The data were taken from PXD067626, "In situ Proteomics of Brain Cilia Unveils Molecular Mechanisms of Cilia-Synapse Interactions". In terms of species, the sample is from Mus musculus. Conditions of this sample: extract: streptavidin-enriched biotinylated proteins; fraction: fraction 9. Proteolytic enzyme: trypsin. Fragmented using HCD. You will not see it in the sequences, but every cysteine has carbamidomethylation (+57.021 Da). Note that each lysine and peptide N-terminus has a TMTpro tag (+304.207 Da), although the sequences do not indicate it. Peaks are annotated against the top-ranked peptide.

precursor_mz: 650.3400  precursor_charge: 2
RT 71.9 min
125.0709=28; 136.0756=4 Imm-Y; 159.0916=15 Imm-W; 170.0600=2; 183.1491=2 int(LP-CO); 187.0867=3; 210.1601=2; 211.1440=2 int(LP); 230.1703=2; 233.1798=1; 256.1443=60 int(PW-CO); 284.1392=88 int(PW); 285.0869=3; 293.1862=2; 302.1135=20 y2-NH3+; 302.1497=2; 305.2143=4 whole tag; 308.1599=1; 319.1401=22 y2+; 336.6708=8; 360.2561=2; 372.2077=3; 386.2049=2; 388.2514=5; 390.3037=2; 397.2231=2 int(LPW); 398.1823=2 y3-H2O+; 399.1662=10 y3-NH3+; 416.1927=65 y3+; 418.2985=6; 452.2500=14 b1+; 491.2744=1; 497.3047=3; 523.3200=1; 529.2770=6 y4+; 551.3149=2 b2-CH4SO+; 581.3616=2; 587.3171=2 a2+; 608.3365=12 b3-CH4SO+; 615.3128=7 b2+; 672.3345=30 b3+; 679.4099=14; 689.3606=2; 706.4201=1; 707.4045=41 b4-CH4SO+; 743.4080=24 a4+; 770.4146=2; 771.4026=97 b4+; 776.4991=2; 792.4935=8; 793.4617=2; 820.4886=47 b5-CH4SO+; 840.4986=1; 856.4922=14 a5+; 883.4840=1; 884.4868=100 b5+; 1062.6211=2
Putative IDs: {"M[Oxidation]YGVLPWN": "almost certain"}
Modified residues: oxidation on M1 | Molecular formula: C55[13C]7H91N11[15N]2O15S | Calculated monoisotopic mass: 1298.6654 Da | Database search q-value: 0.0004 | From protein: Myelin proteolipid protein (Plp1, P60202) | Location: 206-213 | Neutral mass: 1298.665 Da | Residues the ladder does not order: W7-N8